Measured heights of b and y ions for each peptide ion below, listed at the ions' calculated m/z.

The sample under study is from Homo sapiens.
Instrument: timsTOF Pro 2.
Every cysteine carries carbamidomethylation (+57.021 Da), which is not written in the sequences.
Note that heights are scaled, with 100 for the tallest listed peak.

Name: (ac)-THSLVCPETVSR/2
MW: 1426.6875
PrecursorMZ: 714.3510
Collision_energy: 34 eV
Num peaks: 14
262.151 20 y2
281.124 67 b2
368.156 55 b3
462.267 19 y4
481.241 74 b4
580.309 46 b5
591.310 43 y5
688.362 79 y6
740.340 15 b6
848.393 100 y7
947.461 52 y8
966.435 18 b8
1060.546 9 y9
1147.578 8 y10

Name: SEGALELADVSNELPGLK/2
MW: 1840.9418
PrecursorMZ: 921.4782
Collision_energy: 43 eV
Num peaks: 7
458.225 92 b5
587.267 85 b6
857.473 100 y8
886.415 31 b9
985.484 54 b10
1255.689 94 y12
1384.732 17 y13

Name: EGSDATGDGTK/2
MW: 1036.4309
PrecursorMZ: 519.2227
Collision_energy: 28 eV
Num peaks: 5
420.209 24 y4
477.230 100 y5
578.278 57 y6
649.315 63 y7
851.374 45 y9

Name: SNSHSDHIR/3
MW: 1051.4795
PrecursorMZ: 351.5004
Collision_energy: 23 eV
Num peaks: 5
288.203 14 y2
425.262 90 y3
483.231 100 y8^2
540.289 47 y4
627.321 79 y5

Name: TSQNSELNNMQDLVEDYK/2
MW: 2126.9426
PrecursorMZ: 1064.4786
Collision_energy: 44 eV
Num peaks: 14
310.176 91 y2
425.203 57 y3
431.188 71 b4
518.221 21 b5
554.246 61 y4
647.263 100 b6
653.314 21 y5
760.347 50 b7
766.398 20 y6
874.390 18 b8
881.425 66 y7
988.433 18 b9
1009.484 21 y8
1481.694 21 y12

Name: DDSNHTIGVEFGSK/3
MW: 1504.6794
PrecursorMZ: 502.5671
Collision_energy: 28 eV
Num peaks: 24
231.061 28 b2
234.145 26 y2
291.166 96 y3
333.676 6 y6^2
335.625 18 b6^2
362.187 41 y7^2
418.729 29 y8^2
420.678 32 b8^2
432.136 19 b4
438.235 100 y4
537.783 49 y10^2
567.277 58 y5
569.195 37 b5
594.804 32 y11^2
638.320 74 y12^2
666.346 27 y6
670.243 46 b6
695.833 32 y13^2
723.367 37 y7
783.327 13 b7
836.451 42 y8
840.348 29 b8
937.499 37 y9
939.417 24 b9

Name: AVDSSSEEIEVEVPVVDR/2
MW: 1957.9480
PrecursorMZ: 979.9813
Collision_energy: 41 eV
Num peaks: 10
286.140 22 b3
488.283 36 y4
585.336 100 y5
676.278 30 b7
684.404 57 y6
813.446 22 y7
912.515 34 y8
1041.557 9 y9
1047.448 33 b10
1154.642 9 y10

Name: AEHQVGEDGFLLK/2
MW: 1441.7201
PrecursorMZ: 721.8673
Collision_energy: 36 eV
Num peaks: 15
338.146 80 b3
373.281 52 y3
466.204 100 b4
520.349 53 y4
565.273 80 b5
577.371 45 y5
622.294 63 b6
692.398 28 y6
751.337 43 b7
821.440 39 y7
866.364 15 b8
878.462 67 y8
923.385 29 b9
977.530 37 y9
1105.589 13 y10

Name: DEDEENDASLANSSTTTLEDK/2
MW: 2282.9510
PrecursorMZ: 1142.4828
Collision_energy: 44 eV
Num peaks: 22
245.077 36 b2
262.140 74 y2
360.104 16 b3
391.182 83 y3
489.146 81 b4
504.266 70 y4
605.314 100 y5
618.189 49 b5
706.362 16 y6
732.232 50 b6
807.409 14 y7
847.259 76 b7
918.296 79 b8
981.474 80 y9
1005.328 40 b9
1095.516 14 y10
1118.412 47 b10
1166.554 43 y11
1279.638 16 y12
1366.670 14 y13
1390.524 99 b13
1477.556 14 b14